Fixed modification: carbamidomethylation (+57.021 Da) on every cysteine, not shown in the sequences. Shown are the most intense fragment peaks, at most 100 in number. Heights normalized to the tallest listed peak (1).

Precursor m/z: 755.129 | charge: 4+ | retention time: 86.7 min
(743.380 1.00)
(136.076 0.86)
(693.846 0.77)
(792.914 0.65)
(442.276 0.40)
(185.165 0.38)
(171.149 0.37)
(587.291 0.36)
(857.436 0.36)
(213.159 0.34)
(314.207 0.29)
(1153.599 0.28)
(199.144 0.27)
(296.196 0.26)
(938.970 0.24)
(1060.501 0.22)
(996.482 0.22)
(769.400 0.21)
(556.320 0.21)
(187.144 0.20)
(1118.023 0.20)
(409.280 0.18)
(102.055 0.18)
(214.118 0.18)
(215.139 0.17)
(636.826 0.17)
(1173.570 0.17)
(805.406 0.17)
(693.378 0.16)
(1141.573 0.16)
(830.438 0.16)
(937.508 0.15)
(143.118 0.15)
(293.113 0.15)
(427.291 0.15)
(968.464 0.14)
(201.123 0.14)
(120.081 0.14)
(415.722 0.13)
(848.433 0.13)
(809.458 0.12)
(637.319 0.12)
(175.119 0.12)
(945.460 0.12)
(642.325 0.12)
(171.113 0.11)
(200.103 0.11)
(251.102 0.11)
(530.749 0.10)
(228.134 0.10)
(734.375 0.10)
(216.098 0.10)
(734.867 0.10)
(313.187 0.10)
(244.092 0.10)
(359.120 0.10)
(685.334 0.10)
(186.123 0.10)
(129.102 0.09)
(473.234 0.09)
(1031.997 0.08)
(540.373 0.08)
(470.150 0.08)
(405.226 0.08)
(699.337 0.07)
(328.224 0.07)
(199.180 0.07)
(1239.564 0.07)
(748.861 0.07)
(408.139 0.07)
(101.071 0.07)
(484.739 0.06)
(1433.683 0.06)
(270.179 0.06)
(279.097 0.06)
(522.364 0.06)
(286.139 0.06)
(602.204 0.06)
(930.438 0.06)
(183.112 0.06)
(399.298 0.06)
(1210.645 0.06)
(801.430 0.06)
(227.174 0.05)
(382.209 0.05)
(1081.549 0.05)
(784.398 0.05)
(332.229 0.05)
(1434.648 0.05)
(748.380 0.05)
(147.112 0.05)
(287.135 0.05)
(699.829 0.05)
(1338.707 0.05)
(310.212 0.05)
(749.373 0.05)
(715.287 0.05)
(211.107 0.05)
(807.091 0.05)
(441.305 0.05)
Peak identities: 102.06 [immonium E]; 136.08 [immonium Y]; 143.12 [GL-CO internal]; 171.11 [GL internal]; 171.15 [VV-CO internal]; 175.12 [y1]; 185.17 [a2]; 186.12 [VN-CO internal]; 187.14 [LT-CO internal]; 199.14 [VV internal]; 199.18 [IL-CO internal]; 213.16 [b2]; 214.12 [VN internal]; 215.14 [LT internal]; 216.10 [NE-CO internal]; 227.17 [IL internal]; 228.13 [LN internal]; 244.09 [NE internal]; 251.10 [DY-CO internal]; 279.10 [DY internal]; 293.11 [YE internal]; 296.20 [b3-H2O]; 310.21 [LTI-H2O internal]; 313.19 [VVN internal]; 314.21 [b3]; 328.22 [LTI internal]; 359.12 [NEN(deam) internal]; 382.21 [NPGL internal]; 399.30 [a4]; 408.14 [DYE internal]; 409.28 [b4-H2O]; 415.72 [y7^2]; 427.29 [b4]; 441.31 [LTIL internal]; 442.28 [y4]; 473.23 [y8^2]; 522.36 [b5-H2O]; 530.75 [y9^2]; 540.37 [b5]; 556.32 [y5]; 587.29 [y10^2]; 636.83 [y11^2]; 685.33 [y12-NH3^2]; 693.38 [y6]; 693.85 [y12^2]; 734.38 [y13-H2O^2]; 734.87 [y13-NH3^2]; 743.38 [y13^2]; 784.40 [y14-NH3^2]; 792.91 [y14^2]; 830.44 [y7]; 848.43 [y15-H2O^2]; 857.44 [y15^2]; 938.97 [y16^2]; 945.46 [y8]; 996.48 [y17^2]; 1032.00 [y18^2]; 1118.02 [y20^2]; 1141.57 [b11]; 1173.57 [y10]; 1239.56 [y22^2]; 1433.68 [b13]
Putative peptide: VLTILNEN(deam)GADYEVVNVLDDHHNPGLR
Certainty: fairly confident
Close rivals: none in contention
Molecular formula: C131H205N37O45
Bond coverage: 21 of 26
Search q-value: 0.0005
Precursor neutral mass: 3016.487 Da
Order taken from the database: V1-L2, N6-E7, N8-G9, P24-L26

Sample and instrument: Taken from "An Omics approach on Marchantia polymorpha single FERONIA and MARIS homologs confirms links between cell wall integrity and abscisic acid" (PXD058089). The sample was prepared from Marchantia polymorpha. Thalli with rhizoids ground, urea/DTT extraction, chloroform-methanol precipitation, trypsin digest; pooled library SCX StageTip fractionation; EASY-nLC 1200 C18 nanoLC, Q Exactive Plus, data-dependent Top15 HCD. Sample conditions: run type: fraction series; material: thallus with rhizoids; pooled conditions: Tak-1, Tak-2, Mpfer-1, Mpmri-1; extract: strong cation exchange fractionation; fraction: SCX fraction 8. Enzyme used for proteolysis: trypsin. Instrument = Q Exactive Plus; fragmentation = HCD.